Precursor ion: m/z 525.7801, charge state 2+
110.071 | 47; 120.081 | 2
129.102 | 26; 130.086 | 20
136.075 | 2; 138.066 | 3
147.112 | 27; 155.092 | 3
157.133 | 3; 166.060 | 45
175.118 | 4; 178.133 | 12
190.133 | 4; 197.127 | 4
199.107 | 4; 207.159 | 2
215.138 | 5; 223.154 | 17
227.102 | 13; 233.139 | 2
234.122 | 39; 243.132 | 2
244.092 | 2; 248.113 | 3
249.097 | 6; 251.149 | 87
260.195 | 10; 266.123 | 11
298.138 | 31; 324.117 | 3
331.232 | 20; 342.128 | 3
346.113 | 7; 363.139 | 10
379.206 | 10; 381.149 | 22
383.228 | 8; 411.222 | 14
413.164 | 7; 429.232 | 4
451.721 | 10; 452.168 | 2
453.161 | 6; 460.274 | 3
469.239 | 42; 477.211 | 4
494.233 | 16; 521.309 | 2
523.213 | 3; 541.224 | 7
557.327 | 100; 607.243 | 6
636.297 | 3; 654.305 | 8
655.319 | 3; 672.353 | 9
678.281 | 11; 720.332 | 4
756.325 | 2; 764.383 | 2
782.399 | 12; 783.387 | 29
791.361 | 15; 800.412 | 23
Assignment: IHQDPEALK (high, 99%)
Molecular formula: C46H75N13O15
Precursor error: -4.7 ppm
Matched intensity: 73%
From protein: Isoleucine--tRNA ligase, cytoplasmic (IARS1, P41252)
Residues whose order the peaks leave open: none
Peak identities: imm. H 110.071 | y1-H2O 129.102 | y1-NH3 130.086 | y1 147.112 | internal PE-CO 199.107 | a2 223.154 | internal PE 227.102 | b2-H2O 233.139 | internal QD 244.092 | b2 251.149 | y2 260.195 | internal HQ 266.123 | internal PEA 298.138 | internal DPE-H2O 324.117 | y3 331.232 | internal DPE 342.128 | b3 379.206 | internal HQD 381.149 | internal PEAL 411.222 | internal DPEA 413.164 | y4 460.274 | y8++ 469.239 | b4-NH3 477.211 | b4 494.233 | y5 557.327 | y6 672.353 | b6 720.332 | y7-H2O 782.399 | y7-NH3 783.387 | b7 791.361 | y7 800.412

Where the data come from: Origin (species): Homo sapiens. For these spectra the fragmentation method was HCD.